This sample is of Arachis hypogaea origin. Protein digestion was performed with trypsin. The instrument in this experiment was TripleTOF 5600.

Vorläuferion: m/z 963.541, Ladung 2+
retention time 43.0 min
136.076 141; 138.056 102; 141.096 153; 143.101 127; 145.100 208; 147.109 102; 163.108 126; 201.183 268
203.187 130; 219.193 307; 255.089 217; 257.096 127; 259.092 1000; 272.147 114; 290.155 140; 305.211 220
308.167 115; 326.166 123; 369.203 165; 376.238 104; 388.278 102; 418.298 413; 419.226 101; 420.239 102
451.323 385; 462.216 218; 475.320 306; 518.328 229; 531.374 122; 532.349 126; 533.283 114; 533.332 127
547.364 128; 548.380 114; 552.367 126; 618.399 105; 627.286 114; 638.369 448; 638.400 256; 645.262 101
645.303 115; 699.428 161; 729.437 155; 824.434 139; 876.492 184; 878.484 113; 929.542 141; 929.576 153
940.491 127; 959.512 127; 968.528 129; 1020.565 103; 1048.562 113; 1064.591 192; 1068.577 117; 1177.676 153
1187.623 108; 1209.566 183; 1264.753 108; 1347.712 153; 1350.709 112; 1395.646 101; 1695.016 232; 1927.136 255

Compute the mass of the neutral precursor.
The expression (m/z − 1.00728) × 2 evaluates to 1925.067 Da.

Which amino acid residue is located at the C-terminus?
K, that is, lysine.

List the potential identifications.
1. (+304.21)-ILSEMGYEFTK(+304.21) (prob. 99%)

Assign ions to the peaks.
- immonium Y, 136.076
- intact tag, 305.211
- b1, 418.298
- y1, 451.323
- b2, 531.374
- y2, 552.367
- y3, 699.428
- b4-H2O, 729.437
- b5, 878.484
- y6, 1048.562